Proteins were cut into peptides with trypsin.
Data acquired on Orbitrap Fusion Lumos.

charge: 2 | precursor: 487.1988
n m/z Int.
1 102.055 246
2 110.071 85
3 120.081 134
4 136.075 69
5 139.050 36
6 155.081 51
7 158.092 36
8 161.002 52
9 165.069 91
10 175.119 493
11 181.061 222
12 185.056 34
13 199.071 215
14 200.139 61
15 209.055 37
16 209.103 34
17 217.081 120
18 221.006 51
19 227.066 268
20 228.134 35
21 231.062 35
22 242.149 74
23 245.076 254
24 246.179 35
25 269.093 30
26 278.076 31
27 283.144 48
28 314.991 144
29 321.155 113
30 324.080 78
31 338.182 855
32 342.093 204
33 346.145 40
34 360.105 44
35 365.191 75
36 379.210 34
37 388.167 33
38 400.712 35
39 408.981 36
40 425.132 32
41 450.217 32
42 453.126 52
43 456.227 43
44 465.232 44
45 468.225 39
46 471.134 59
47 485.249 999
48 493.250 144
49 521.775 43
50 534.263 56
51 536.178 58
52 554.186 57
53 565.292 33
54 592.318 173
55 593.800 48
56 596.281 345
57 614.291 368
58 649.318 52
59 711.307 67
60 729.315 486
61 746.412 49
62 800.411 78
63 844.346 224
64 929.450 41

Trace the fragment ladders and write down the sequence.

The precursor is at m/z 487.1988, its charge is 2+, and its neutral mass is 972.383 Da.

y ladder from the C-terminus, baseline water + proton = 19.018:
y1 175.119: +156.101 = R
y2 338.182: +163.063 = Y
y3 485.249: +147.067 = F
y4 614.291: +129.042 = E
y5 729.315: +115.024 = D
y6 844.346: +115.031 = D
Difference between MH+ and the last y ion: 129.04 = E

Reading the b ions from the N-terminus, with a proton (1.007) as the start:
b2 245.076: +244.069 = a gap consistent with D + E, or M(+15.99) + P
b3 360.105: +115.029 = D

Spectrum assigned to EDDEFYR (calc. 972.382 Da).

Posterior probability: 99%
What each peak is:
- 102.055: a(1)
- 120.081: imm F
- 136.075: imm Y
- 158.092: y(1)-NH3
- 175.119: y(1)
- 217.081: a(2)
- 227.066: b(2)-H2O
- 231.062: int DD
- 245.076: b(2)
- 321.155: y(2)-NH3
- 338.182: y(2)
- 342.093: b(3)-H2O
- 360.105: b(3)
- 468.225: y(3)-NH3
- 471.134: b(4)-H2O
- 485.249: y(3)
- 596.281: y(4)-H2O
- 614.291: y(4)
- 711.307: y(5)-H2O
- 729.315: y(5)
- 844.346: y(6)